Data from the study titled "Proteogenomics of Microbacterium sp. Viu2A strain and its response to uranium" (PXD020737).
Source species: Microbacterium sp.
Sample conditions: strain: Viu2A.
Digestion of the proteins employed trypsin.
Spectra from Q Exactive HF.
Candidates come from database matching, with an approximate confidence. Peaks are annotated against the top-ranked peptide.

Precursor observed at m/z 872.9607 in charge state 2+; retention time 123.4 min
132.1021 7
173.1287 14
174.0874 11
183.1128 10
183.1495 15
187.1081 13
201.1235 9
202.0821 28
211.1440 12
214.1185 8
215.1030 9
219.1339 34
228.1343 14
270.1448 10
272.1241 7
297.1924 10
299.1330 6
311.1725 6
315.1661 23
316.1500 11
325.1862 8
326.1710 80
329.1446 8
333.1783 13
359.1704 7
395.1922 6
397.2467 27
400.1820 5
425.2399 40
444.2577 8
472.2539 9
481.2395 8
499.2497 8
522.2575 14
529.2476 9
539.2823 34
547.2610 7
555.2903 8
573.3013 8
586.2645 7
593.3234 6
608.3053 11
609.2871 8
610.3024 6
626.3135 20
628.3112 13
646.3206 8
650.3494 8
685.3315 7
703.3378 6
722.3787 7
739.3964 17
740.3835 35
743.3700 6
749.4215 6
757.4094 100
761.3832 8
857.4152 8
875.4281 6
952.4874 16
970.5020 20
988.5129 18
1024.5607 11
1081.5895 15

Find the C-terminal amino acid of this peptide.
Leucine or isoleucine [L/I].

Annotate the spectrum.
y7 (757.4094); internal PLD (326.1710); internal PLDV (425.2399); y7-NH3 (740.3835); internal PLDVN (539.2823); y2 (219.1339); b4 (315.1661); b11-H2O (970.5020); internal PLDVNS (626.3135); b11 (988.5129); y7-H2O (739.3964); y11 (1081.5895); b3 (228.1343); y3 (333.1783); y3-NH3 (316.1500); y10 (1024.5607); y2-H2O (201.1235); internal DVN (329.1446); b7-H2O (646.3206); b6-H2O (499.2497); internal GPGI (325.1862); b10-H2O (857.4152); y1 (132.1021); internal FGPG (359.1704); b10 (875.4281); b8-H2O (703.3378)

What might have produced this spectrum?
GAVSTTFGPGIPLDVNSI - 0.99